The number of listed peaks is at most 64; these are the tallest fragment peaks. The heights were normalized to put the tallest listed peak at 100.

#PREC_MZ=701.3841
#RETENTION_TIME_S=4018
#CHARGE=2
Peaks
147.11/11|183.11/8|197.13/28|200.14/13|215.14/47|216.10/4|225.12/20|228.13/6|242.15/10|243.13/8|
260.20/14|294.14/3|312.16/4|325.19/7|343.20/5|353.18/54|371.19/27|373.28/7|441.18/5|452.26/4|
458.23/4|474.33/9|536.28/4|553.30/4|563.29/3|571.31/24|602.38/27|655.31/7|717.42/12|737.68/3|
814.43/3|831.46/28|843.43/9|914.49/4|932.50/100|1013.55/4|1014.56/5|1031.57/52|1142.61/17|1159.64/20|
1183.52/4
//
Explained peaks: 147.11: y1 | 200.14: int. QV-CO | 215.14: a2 | 216.10: int. TN | 225.12: b2-H2O | 228.13: int. QV | 242.15: int. IQ | 243.13: b2 | 260.20: y2 | 343.20: a3 | 353.18: b3-H2O | 371.19: b3 | 373.28: y3 | 452.26: b4-H2O | 474.33: y4 | 553.30: b5-H2O | 571.31: b5 | 602.38: y6 | 717.42: y7 | 814.43: y8-NH3 | 831.46: y8 | 914.49: y9-H2O | 932.50: y9 | 1014.56: y10-NH3 | 1031.57: y10 | 1142.61: y11-NH3 | 1159.64: y11
Call: EIQVTNDGATILK, very high
Intensity explained: 85% | Bonds covered: 10 of 12 | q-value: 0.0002 | Neutral mass: 1400.754 Da

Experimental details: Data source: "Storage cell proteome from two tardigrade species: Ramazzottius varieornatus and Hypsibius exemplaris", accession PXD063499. Species in the dataset: Ramazzottius varieornatus and Hypsibius exemplaris. Conditions of this sample: material: storage cells; treatment: starved 48 h. Digestion protease: trypsin. Fragmentation: HCD; instrument: Orbitrap Exploris 480.